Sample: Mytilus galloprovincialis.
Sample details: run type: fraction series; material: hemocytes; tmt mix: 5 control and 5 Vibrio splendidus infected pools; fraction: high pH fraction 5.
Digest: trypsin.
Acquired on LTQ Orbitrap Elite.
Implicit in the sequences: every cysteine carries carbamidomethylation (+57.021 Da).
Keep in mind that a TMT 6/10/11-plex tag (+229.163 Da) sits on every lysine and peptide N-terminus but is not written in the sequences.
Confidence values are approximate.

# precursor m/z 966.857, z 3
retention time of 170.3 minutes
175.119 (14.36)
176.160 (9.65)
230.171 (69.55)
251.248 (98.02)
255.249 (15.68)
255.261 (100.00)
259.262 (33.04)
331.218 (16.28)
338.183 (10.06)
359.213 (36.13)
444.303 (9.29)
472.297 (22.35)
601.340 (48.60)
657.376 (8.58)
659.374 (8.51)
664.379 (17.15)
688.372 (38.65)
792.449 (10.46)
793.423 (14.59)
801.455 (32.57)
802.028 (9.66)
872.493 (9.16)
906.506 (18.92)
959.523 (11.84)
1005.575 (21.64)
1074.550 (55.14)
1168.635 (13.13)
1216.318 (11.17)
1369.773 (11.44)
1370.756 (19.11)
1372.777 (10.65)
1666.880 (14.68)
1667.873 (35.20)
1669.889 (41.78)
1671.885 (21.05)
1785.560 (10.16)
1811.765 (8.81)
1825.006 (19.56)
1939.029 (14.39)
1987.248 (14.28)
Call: ELESIASDPSDKYVLEVLNYR
How sure: 0.99
PTMs: only the fixed ones
Elemental formula: C124[13C]8H210N28[15N]2O42
Calculated monoisotopic mass: 2897.5428 Da
Explained intensity: 49%
Bond coverage: 15 of 20
Protein: VWFA domain-containing protein (MGAL_10B020814, A0A8B6CPW3)
Position in protein: 183-203
Observed mass: 2897.549 Da
Order not fixed by the main ion series: P9-K12, V17-N19
Interpreted peaks:
175.119 → y1 +R
338.183 → y2 +Y
664.379 → y5 +VLN
793.423 → y6 +E
906.506 → y7 +L
1005.575 → y8 +V
1168.635 → y9 +Y
1825.006 → y13
359.213 → b1 +E
472.297 → b2 +L
601.340 → b3 +E
688.372 → b4 +S
801.455 → b5 +I
872.493 → b6 +A
959.523 → b7 +S
1074.550 → b8 +D
331.218 → a1
444.303 → a2
657.376 → int PSDK
230.171 → cleaved tag